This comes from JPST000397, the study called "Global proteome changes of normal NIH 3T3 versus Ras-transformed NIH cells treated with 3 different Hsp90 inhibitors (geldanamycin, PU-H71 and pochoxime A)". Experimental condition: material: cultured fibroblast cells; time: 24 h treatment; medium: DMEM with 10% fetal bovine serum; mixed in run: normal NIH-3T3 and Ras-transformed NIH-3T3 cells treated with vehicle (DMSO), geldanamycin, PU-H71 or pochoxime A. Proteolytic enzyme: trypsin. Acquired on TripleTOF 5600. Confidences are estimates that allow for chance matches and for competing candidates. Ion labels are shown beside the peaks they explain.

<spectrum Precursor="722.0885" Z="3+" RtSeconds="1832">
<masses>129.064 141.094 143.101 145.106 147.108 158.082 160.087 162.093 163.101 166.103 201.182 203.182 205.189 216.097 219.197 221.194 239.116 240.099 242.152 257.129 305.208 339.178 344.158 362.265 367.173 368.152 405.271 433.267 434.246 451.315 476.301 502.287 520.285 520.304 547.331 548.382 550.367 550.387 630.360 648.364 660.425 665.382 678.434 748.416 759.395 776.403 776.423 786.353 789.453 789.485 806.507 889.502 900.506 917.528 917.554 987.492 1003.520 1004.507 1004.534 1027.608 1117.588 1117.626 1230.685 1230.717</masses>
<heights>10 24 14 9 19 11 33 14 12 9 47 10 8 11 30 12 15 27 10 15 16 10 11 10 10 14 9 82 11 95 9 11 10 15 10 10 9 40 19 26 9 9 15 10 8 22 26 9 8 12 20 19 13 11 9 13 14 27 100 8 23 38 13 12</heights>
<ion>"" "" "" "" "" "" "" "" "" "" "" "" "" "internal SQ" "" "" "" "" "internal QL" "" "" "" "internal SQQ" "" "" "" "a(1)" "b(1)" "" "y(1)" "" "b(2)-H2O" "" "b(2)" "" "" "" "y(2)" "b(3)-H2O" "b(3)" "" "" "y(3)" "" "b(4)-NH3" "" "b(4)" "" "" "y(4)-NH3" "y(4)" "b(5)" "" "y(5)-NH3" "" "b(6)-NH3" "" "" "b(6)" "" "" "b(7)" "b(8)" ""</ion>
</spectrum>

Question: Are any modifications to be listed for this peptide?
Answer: Yes, an iTRAQ 8-plex tag on the N-terminus and an iTRAQ 8-plex tag on K13.

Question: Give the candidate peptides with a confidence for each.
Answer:
#1 (itraq8)-QSQQLDLLQQQVK(itraq8) - very strong

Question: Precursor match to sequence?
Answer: Expected m/z 722.0897; deviation -1.7 ppm.

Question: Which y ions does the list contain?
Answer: y1, y2, y3 and y4.

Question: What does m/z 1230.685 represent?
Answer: The signal at m/z 1230.685 corresponds to b(8), namely the first 8 residues (QSQQLDLL), charge 1+.

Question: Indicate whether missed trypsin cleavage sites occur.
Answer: Missed sites: 0.